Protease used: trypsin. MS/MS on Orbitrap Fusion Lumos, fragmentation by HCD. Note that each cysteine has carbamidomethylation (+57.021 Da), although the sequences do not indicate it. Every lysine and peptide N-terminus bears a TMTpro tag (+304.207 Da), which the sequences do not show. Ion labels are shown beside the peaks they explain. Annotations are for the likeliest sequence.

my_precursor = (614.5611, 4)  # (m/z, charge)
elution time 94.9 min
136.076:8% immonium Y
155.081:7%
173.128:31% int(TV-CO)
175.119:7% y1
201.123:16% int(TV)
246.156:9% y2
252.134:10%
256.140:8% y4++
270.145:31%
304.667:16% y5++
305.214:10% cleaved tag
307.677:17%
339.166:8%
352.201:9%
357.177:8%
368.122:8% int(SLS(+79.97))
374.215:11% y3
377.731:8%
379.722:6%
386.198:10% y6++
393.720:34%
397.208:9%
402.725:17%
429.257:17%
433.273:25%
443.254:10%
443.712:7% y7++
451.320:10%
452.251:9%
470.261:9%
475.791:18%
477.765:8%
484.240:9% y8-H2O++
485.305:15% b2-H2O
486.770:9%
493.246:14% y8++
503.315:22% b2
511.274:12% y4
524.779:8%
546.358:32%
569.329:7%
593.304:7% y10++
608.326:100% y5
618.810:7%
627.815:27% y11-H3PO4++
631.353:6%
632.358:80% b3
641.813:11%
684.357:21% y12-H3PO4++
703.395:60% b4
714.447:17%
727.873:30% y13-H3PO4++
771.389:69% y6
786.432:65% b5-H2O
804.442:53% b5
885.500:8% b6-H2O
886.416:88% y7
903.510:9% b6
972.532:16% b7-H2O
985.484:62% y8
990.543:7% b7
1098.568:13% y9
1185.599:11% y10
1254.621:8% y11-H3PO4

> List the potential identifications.
PTEATVSLS(+79.97)SLVDYPHQAR (high, 98%)

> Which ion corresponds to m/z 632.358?
That peak, m/z 632.358, is b3: the first 3 residues (PTE), charge 1+.

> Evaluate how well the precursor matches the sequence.
The m/z calculates to 614.5602, so the error is +1.5 ppm.